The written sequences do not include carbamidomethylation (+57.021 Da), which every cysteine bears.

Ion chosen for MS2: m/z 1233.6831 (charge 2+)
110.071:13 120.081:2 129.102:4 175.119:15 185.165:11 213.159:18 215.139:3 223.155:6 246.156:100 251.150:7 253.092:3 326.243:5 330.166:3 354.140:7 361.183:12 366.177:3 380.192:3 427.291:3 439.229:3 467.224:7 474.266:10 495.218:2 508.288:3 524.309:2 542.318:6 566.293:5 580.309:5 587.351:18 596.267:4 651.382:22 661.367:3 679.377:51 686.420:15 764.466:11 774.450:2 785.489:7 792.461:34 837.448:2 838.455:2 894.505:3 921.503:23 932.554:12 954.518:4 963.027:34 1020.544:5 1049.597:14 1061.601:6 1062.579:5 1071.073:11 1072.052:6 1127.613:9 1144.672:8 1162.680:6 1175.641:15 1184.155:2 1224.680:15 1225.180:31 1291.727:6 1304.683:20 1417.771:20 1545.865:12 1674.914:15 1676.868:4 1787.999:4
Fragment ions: 246.156: y2 | 679.377: b6 | 963.027: y16 2+ | 792.461: b7 | 1225.180: p-NH3 2+ | 921.503: b8 | 651.382: a6 | 1417.771: y12 | 1304.683: y11 | 213.159: b2 | 587.351: y5 | 1224.680: p-H2O 2+ | 686.420: y6 | 1674.914: y14 | 1175.641: y10 | 175.119: y1 | 1049.597: b9 | 110.071: H immonium | 361.183: y3 | 1545.865: y13 | 932.554: y8 | 1071.073: y18 2+ | 185.165: a2 | 764.466: a7 | 474.266: y4 | 1127.613: y19 2+ | 1144.672: b10-H2O | 467.224: internal ITDH | 251.150: internal HI | 785.489: y7 | 354.140: internal TDH | 1162.680: b10 | 223.155: internal HI-CO | 542.318: b5 | 1061.601: y9 | 1291.727: b11 | 1020.544: y17 2+ | 326.243: b3 | 1787.999: y15 | 954.518: y16-NH3 2+ | 253.092: internal DH | 508.288: internal HIEK | 366.177: internal DHI | 380.192: internal HIE | 894.505: y15 2+ | 427.291: b4 | 215.139: internal IT | 661.367: b6-H2O | 330.166: internal ITD | 1184.155: y20 2+ | 774.450: b7-H2O | 524.309: b5-H2O | 120.081: F immonium | 495.218: internal DHIE
Candidate peptides:
1. VLITDHIEKLENEFVVLLDAR (very high)
Modifications: none
Precursor error: -0.5 ppm
Share of listed intensity explained: 94%
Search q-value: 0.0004
Protein: Cell division control protein 53 (CDC53, Q12018)
Location: 286-306
Species: Saccharomyces cerevisiae

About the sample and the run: The sample was sourced from Saccharomyces cerevisiae. The sample: strain: W303 background; material: cell extract immunoprecipitate; time: mid S-phase; extract: IgG immunoprecipitation, gel lane cut into 40 slices. The protease used was trypsin. Analysis was carried out on Orbitrap Exploris 480.